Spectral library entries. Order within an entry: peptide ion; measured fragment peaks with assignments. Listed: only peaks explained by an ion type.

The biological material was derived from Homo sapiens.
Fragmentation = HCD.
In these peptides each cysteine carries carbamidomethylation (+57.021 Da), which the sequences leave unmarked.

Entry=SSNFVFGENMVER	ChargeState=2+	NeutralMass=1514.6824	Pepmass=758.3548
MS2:
175.12;6 (y1)
261.12;2 (a3)
271.11;3 (b3-H2O)
289.12;16 (b3)
304.16;2 (y2)
349.16;3 (int. SNF)
361.19;7 (int. NFV)
408.19;13 (a4)
418.18;2 (b4-H2O)
436.19;24 (b4)
507.26;2 (a5)
517.25;2 (b5-H2O)
518.23;6 (b5-NH3)
535.26;5 (b5)
648.32;11 (y5)
777.36;7 (y6)
834.38;45 (y7)
981.45;100 (y8)
1080.53;40 (y9)
1227.59;9 (y10)
ID confidence: 0.99

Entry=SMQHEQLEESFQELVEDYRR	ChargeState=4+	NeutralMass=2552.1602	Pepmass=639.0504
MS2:
120.08;74 (imm(F))
136.08;12 (imm(Y))
175.12;75 (y1)
191.08;43 (a2)
215.14;18 (int. LE-CO)
219.08;15 (b2)
243.13;18 (int. LE)
247.64;34 (y3++)
249.10;30 (int. HE-H2O)
258.11;25 (int. EQ)
266.12;13 (int. QH)
267.11;12 (int. HE)
276.13;17 (int. FQ)
371.15;15 (b6++)
377.16;13 (int. QHE-H2O)
395.17;31 (int. QHE)
419.21;20 (y6++)
475.76;44 (y7++)
477.26;15 (y3-NH3)
484.20;25 (b4)
494.28;53 (y3)
540.28;53 (y8++)
592.28;13 (y4-NH3)
595.30;16 (y9-H2O++)
595.79;57 (y9-NH3++)
604.31;62 (y9++)
609.31;19 (y4)
613.24;42 (b5)
677.84;61 (y10++)
721.36;94 (y11++)
741.30;94 (b6)
776.87;35 (y12-H2O++)
785.88;100 (y12++)
820.39;24 (y6-NH3)
841.39;35 (y13-H2O++)
850.40;63 (y13++)
854.38;37 (b7)
906.94;21 (y14++)
933.48;17 (y7-NH3)
983.42;19 (b8)
1035.49;12 (y16++)
ID confidence: 0.99

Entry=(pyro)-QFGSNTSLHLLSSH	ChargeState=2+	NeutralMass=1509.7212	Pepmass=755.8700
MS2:
110.07;59 (imm(H))
117.07;9 (int. GS-CO)
120.08;10 (imm(F))
145.06;8 (int. GS)
156.08;100 (y1)
216.10;9 (int. NT)
223.16;6 (int. LH-CO)
225.10;22 (y2-H2O)
231.11;17 (a2)
241.09;10 (b2-H2O)
243.11;33 (y2)
251.15;17 (int. LH)
259.11;43 (b2)
288.14;10 (a3)
312.13;11 (y3-H2O)
316.13;8 (b3)
330.14;42 (y3)
338.18;8 (int. SLH)
364.24;12 (int. LHL)
375.17;5 (a4)
385.15;14 (b4-H2O)
403.16;14 (b4)
425.22;10 (y4-H2O)
443.23;33 (y4)
451.27;14 (int. SLHL)
499.20;11 (b5-H2O)
517.21;8 (b5)
538.30;11 (y5-H2O)
556.31;34 (y5)
600.25;14 (b6-H2O)
618.25;29 (b6)
675.36;8 (y6-H2O)
687.27;11 (b7-H2O)
693.37;39 (y6)
747.36;8 (prec-NH3++)
806.46;12 (y7)
893.49;18 (y8)
927.43;9 (a9)
937.42;5 (b9-H2O)
938.41;5 (b9-NH3)
955.43;33 (b9)
994.53;13 (y9)
1068.51;21 (b10)
1108.57;5 (y10)
1181.60;12 (b11)
ID confidence: 0.99